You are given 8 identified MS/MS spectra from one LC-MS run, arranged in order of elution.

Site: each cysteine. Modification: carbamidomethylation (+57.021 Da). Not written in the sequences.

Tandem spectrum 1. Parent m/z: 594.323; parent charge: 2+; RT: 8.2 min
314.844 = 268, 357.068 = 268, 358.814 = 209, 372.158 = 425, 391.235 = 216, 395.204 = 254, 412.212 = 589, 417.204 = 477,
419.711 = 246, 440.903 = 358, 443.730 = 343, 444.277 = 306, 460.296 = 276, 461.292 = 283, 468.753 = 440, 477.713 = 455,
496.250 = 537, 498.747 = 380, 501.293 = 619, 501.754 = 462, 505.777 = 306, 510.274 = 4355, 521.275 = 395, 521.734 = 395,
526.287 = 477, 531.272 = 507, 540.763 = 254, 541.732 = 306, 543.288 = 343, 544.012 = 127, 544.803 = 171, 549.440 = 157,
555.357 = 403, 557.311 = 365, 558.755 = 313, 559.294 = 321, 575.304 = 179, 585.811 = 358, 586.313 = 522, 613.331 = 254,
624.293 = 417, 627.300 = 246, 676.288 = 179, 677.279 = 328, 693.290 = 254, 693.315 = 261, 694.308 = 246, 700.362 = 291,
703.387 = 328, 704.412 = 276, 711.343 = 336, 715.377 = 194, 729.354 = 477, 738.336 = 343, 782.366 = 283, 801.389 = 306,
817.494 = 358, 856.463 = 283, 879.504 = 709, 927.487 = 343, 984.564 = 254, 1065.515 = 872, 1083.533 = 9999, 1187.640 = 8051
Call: GENALKDAKNK [0.90]
Formula: C49H86N16O18
Bond coverage: 7 of 10
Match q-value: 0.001
Observed mass: 1186.631 Da
Fragment annotation: 372.158 -> b4; 444.277 -> y8^2; 460.296 -> y4; 501.293 -> y9^2; 521.275 -> b10^2; 557.311 -> y5-H2O; 575.304 -> y5; 585.811 -> p-NH3^2; 613.331 -> b6; 711.343 -> b7-NH3; 782.366 -> b8-NH3; 927.487 -> b9; 984.564 -> y9-NH3; 1187.640 -> p

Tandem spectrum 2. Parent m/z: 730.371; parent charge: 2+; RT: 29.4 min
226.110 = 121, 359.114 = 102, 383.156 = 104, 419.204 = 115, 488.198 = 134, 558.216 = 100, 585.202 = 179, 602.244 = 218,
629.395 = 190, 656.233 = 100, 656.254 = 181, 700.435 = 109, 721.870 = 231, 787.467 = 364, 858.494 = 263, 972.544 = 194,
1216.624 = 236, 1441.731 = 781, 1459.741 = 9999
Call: DKDENASAILEVR [0.99]
Formula: C60H102N18O24
Bond coverage: 6 of 12
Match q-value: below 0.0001
Observed mass: 1458.727 Da
Fragment annotation: 488.198 -> b4; 602.244 -> b5; 629.395 -> y5; 656.254 -> b6-NH3; 700.435 -> y6; 721.870 -> p-NH3^2; 787.467 -> y7; 858.494 -> y8; 972.544 -> y9; 1216.624 -> y11; 1459.741 -> p

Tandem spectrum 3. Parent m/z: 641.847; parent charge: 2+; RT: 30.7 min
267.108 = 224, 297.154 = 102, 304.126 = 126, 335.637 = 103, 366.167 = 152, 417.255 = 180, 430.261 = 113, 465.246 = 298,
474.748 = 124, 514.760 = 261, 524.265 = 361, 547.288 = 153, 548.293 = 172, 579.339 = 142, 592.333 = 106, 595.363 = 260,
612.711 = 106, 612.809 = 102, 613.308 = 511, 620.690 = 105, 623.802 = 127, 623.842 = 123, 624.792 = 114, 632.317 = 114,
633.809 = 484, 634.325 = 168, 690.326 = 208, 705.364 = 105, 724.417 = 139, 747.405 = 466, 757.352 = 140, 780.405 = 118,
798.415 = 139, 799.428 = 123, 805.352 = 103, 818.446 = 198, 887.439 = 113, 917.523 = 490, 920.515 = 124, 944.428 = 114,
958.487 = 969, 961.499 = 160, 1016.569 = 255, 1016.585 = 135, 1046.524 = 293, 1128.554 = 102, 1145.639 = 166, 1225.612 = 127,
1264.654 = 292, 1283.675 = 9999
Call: HEVVLMEQLGK [0.90]
Formula: C56H95N15O17S
Bond coverage: 5 of 10
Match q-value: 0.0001
Observed mass: 1281.679 Da
Fragment annotation: 267.108 -> b2; 465.246 -> b4; 705.364 -> y6; 818.446 -> y7; 917.523 -> y8; 1016.585 -> y9; 1145.639 -> y10

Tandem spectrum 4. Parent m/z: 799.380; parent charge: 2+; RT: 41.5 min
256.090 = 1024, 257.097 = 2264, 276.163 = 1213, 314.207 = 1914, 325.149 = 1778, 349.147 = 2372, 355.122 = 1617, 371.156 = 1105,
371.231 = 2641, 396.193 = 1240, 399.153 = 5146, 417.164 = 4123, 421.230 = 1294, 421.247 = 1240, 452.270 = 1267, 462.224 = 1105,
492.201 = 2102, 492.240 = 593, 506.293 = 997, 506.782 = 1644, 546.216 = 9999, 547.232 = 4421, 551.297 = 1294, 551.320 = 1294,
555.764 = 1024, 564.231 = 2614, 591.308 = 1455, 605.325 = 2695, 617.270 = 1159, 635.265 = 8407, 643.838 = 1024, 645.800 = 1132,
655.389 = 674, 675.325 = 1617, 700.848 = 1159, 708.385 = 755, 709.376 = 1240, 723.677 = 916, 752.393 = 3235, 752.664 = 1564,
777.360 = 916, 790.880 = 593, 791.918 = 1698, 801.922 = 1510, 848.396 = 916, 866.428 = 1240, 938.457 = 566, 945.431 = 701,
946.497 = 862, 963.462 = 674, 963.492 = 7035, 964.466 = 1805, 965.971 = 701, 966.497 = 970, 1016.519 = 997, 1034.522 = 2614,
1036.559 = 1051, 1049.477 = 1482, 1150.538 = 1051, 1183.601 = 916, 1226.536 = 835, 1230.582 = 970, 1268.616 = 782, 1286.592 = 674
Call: (ac)-TDASFAPSASAEFVR [0.90]
Formula: C70H104N18O25
Bond coverage: 5 of 14
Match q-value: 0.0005
Observed mass: 1596.745 Da
Fragment annotation: 399.153 -> b4-H2O; 417.164 -> b4; 546.216 -> b5-H2O; 564.231 -> b5; 591.308 -> y11^2; 635.265 -> b6; 790.880 -> p-NH3^2; 866.428 -> y8; 963.492 -> y9; 1016.519 -> y10-H2O; 1034.522 -> y10; 1268.616 -> y12

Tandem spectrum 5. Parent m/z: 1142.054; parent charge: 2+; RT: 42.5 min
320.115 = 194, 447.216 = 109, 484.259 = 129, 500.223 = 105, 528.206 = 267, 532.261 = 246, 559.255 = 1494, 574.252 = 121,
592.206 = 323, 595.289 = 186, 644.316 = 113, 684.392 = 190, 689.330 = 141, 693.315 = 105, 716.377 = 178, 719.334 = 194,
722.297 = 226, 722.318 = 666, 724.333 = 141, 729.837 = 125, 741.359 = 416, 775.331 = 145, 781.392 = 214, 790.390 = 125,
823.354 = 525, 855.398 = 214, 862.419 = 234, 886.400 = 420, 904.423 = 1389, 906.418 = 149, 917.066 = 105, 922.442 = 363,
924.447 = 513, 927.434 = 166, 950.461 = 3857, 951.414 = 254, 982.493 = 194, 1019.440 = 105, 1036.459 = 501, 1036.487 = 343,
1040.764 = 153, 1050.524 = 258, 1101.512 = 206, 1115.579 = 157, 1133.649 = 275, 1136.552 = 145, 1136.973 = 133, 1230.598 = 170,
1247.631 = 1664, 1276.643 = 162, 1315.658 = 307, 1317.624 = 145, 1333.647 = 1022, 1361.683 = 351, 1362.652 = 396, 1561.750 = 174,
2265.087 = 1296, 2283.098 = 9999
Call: GEMLQYTVNPSIPASTFNADK [0.90]
Formula: C100H155N25O34S
Bond coverage: 7 of 20
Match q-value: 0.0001
Observed mass: 2282.093 Da
Fragment annotation: 447.216 -> y4; 559.255 -> b5; 722.318 -> b6; 781.392 -> y15^2; 823.354 -> b7; 904.423 -> b8-H2O; 922.442 -> b8; 950.461 -> y9; 1019.440 -> b9-NH3; 1036.487 -> b9; 1230.598 -> y12-NH3; 1247.631 -> y12; 1315.658 -> b12-H2O; 1333.647 -> b12; 1361.683 -> y13; 2283.098 -> p

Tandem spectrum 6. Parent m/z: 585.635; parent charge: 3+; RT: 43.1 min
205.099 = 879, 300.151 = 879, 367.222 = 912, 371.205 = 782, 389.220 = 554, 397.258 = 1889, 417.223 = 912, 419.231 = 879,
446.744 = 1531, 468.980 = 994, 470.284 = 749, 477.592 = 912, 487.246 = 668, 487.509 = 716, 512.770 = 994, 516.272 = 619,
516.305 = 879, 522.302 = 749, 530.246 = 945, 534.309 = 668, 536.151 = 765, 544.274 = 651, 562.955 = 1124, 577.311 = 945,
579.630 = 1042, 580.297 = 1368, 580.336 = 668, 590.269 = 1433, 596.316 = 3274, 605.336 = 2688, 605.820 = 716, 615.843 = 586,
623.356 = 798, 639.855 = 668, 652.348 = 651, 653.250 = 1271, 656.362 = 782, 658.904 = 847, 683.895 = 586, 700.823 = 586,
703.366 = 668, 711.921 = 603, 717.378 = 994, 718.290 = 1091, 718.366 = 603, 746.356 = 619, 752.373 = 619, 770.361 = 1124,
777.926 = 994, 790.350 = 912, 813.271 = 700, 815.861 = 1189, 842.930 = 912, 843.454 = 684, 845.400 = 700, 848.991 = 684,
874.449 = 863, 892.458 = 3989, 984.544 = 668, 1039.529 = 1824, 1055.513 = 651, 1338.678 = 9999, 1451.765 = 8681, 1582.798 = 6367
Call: ATMIEGLFGSVDHHLK [0.90]
Formula: C78H123N21O23S
Bond coverage: 7 of 15
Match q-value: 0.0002
Observed mass: 1753.883 Da
Fragment annotation: 389.220 -> a4; 397.258 -> y3; 417.223 -> b4; 446.744 -> y8^2; 516.305 -> y4-H2O; 534.309 -> y4; 579.630 -> p-H2O^3; 596.316 -> y11-H2O^2; 717.378 -> y13-H2O^2; 874.449 -> y8-H2O; 892.458 -> y8; 1039.529 -> y9; 1338.678 -> y12; 1451.765 -> y13; 1582.798 -> y14

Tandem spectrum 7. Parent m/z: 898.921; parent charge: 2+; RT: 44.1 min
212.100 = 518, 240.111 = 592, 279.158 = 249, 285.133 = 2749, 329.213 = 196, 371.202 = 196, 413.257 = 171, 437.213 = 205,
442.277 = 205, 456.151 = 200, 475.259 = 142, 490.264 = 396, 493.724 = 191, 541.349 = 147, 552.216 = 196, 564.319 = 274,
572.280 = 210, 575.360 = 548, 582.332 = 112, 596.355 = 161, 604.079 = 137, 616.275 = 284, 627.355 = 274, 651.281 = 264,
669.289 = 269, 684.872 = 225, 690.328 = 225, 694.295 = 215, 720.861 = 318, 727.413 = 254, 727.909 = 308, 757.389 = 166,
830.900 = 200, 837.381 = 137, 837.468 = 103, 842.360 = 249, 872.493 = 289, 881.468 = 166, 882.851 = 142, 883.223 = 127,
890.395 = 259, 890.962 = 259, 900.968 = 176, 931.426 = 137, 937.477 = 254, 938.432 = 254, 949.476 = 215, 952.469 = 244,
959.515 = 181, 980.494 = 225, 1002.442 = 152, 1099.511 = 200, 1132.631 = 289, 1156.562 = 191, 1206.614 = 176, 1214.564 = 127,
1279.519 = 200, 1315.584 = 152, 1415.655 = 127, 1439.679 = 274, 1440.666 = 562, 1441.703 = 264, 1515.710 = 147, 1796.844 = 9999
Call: HFPTGEVMSIYDAAMK [0.90]
Formula: C80H121N19O24S2
Bond coverage: 5 of 15
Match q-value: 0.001
Observed mass: 1795.827 Da
Fragment annotation: 285.133 -> b2; 493.724 -> b9^2; 651.281 -> b6-H2O; 669.289 -> b6; 890.395 -> p-NH3^2; 1099.511 -> b10; 1415.655 -> y13

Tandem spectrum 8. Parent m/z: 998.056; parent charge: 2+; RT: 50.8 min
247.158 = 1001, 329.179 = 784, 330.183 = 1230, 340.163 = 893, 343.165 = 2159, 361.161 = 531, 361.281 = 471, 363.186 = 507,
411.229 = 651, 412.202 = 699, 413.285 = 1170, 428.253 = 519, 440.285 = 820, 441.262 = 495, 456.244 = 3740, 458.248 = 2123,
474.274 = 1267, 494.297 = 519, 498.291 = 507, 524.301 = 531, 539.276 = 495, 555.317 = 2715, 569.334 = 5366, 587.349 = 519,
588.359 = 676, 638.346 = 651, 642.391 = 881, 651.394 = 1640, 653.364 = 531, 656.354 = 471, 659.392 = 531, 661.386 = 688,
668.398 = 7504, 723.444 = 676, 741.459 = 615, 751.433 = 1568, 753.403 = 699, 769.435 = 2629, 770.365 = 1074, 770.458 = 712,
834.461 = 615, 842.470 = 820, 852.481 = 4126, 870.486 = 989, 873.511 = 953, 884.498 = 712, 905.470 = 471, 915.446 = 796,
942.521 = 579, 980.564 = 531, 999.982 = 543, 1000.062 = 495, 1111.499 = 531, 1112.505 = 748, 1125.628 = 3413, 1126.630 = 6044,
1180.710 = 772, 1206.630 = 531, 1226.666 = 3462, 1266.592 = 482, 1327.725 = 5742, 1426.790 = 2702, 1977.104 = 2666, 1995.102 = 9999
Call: IDGAVLVTTPQEIALIDAR [0.90]
Formula: C88H151N23O29
Bond coverage: 7 of 18
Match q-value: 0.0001
Observed mass: 1994.097 Da
Fragment annotation: 428.253 -> a5; 456.244 -> b5; 474.274 -> y4; 569.334 -> b6; 587.349 -> y5; 668.398 -> b7; 751.433 -> b8-H2O; 769.435 -> b8; 852.481 -> b9-H2O; 870.486 -> b9; 1125.628 -> y10; 1206.630 -> b12-H2O; 1226.666 -> y11; 1327.725 -> y12; 1426.790 -> y13; 1995.102 -> p

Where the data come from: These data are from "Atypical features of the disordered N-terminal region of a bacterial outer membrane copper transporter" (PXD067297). The material is from Caulobacter vibrioides NA1000. Experimental condition: strain: NA1000; medium: PYE. The sample was digested using trypsin. Recorded on timsTOF Pro.